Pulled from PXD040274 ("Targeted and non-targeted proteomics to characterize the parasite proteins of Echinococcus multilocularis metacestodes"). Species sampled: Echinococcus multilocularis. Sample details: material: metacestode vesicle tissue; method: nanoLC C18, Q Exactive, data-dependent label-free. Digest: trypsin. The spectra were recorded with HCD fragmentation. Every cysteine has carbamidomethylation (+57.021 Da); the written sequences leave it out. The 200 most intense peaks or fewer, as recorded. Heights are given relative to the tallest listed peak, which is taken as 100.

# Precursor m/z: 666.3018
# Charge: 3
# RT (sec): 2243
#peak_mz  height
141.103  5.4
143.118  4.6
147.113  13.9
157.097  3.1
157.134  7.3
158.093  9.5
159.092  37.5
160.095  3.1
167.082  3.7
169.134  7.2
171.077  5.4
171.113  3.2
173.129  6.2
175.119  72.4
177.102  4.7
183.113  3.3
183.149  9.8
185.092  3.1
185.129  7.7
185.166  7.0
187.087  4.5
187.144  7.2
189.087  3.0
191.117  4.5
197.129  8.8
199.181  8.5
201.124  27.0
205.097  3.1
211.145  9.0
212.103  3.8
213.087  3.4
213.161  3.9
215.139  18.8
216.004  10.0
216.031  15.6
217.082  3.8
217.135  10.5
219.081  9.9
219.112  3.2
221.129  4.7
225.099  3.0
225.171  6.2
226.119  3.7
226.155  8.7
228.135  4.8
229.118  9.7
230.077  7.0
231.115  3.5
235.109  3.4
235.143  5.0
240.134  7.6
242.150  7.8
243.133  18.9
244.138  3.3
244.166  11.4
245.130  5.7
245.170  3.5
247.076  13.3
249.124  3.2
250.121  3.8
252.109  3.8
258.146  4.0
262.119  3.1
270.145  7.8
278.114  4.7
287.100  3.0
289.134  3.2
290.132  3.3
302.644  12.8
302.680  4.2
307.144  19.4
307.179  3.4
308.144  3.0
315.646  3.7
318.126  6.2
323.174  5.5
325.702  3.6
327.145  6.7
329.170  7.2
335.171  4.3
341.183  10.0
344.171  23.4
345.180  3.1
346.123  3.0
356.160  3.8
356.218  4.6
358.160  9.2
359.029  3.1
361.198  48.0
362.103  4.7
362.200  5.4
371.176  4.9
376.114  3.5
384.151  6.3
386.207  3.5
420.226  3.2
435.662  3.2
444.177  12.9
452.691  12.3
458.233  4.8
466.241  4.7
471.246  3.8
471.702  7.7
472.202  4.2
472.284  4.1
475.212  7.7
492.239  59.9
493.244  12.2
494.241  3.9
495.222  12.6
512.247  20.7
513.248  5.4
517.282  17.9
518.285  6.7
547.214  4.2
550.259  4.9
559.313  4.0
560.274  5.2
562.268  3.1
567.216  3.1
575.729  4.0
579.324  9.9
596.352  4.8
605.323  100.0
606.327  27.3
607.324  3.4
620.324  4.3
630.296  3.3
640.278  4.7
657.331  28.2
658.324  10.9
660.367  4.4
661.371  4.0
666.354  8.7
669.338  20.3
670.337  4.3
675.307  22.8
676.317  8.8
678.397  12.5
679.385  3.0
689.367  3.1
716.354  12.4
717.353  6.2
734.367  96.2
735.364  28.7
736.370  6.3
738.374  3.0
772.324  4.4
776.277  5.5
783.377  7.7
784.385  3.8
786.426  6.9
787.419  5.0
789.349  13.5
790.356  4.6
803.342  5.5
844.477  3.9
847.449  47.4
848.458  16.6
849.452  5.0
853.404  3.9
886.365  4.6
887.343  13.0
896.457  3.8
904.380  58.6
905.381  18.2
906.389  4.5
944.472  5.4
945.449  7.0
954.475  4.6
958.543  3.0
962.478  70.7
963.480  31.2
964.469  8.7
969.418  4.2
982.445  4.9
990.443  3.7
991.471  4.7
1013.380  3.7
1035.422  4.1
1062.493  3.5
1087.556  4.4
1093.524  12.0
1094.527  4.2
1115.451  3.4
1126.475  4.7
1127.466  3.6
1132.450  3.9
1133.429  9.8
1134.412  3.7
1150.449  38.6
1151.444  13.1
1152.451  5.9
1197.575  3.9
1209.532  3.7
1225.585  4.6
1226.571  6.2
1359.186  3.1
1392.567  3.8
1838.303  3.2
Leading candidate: KPDGNYNDMDLELMWR (very strong)
Modifications: none | Molecular formula: C86H129N23O28S2 | Theoretical neutral mass: 1995.8819 Da | Error: +0.8 ppm | Share of listed intensity explained: 63% | Source protein: Regulator of microtubule dynamics protein 1 (EmuJ_000907600, A0A068Y9G2) | Location: 27-42 | Residues the ladder does not order: K1-P2, G4-N5
What each peak is: 605.323 = y4; 734.367 = y5; 175.119 = y1; 962.478 = y7; 492.239 = y3; 904.380 = b8; 361.198 = y2; 847.449 = y6; 1150.449 = b10; 159.092 = imm(W); 963.480 = y7 isotope; 735.364 = y5 isotope; 606.327 = y4 isotope; 201.124 = internal-DL-CO; 344.171 = y2-NH3; 675.307 = b6; 512.247 = b5; 243.133 = internal-LE; 215.139 = internal-LE-CO; 905.381 = b8 isotope; 848.458 = y6 isotope; 789.349 = b7; 247.076 = internal-DM; 1151.444 = b10 isotope; 444.177 = b8-NH3²⁺; 495.222 = b5-NH3; 716.354 = y5-H2O; 452.691 = b8²⁺; 493.244 = y3 isotope; 1093.524 = y8; 217.135 = internal-LM-CO; 341.183 = b3; 219.081 = internal-DM-CO; 1133.429 = b10-NH3; 229.118 = internal-DL; 158.093 = y1-NH3; 358.160 = internal-DLE; 226.155 = b2; 475.212 = y3-NH3; 945.449 = y7-NH3; 230.077 = internal-ND; 384.151 = internal-PDGN; 736.370 = y5 2nd isotope; 717.353 = y5-H2O isotope; 318.126 = internal-MW; 1152.451 = b10 2nd isotope; 245.130 = internal-LM; 323.174 = b3-H2O; 513.248 = b5 isotope; 362.200 = y2 isotope; 944.472 = y7-H2O; 362.103 = internal-DMD; 278.114 = internal-NY; 356.218 = internal-LEL; 790.356 = b7 isotope; 906.389 = b8 2nd isotope; 772.324 = b7-NH3; 547.214 = internal-PDGNY; 1094.527 = y8 isotope; 1035.422 = b9; 575.729 = b10²⁺; 494.241 = b5-H2O; 471.246 = internal-DLEL; 1392.567 = b12; 250.121 = internal-NY-CO; 213.087 = internal-PD; 607.324 = y4 2nd isotope; 244.138 = internal-LE isotope; 290.132 = internal-MW-CO; 185.092 = internal-PD-CO; 160.095 = imm(W) isotope; 567.216 = b10-NH3²⁺; 287.100 = internal-DGN